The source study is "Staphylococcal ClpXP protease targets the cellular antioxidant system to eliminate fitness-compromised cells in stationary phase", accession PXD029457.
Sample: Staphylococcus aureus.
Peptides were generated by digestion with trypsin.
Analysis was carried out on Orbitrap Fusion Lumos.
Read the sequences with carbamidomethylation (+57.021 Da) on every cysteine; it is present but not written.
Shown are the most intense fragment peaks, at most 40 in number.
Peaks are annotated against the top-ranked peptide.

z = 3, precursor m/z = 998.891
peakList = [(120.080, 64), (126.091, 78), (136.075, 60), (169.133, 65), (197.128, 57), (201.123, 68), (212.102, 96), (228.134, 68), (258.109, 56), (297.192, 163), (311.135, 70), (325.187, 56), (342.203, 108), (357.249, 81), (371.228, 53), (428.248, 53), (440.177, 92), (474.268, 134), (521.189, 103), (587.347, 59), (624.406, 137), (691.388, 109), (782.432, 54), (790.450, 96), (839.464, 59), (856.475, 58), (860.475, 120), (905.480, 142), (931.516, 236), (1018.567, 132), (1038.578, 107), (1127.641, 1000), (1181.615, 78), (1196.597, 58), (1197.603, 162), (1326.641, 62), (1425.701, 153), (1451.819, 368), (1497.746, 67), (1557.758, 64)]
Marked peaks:
mz,ion
474.27,y(6)
587.35,y(7) +I
860.48,y(10) +TTA
931.52,y(11) +A
1127.64,y(13) +PV
1451.82,y(17)
201.12,b(2) +SL
371.23,b(3) +K[+42.0106]
428.25,b(4) +G
856.48,b(8)
1038.58,b(10)-H2O
169.13,int. PV-CO
197.13,int. PV
212.10,int. PGG
228.13,int. K[+42.0106]G
325.19,int. PGGI
126.09,immonium K(ac)-NH3
Shortlist:
- SLK[+42.0106]GLDSLLSIVQM[+15.9949]PGGIPVATTAIGAAGAK	uncertain, 40%
- another sequence or form	uncertain, 60%
Neutral mass: 2993.651 Da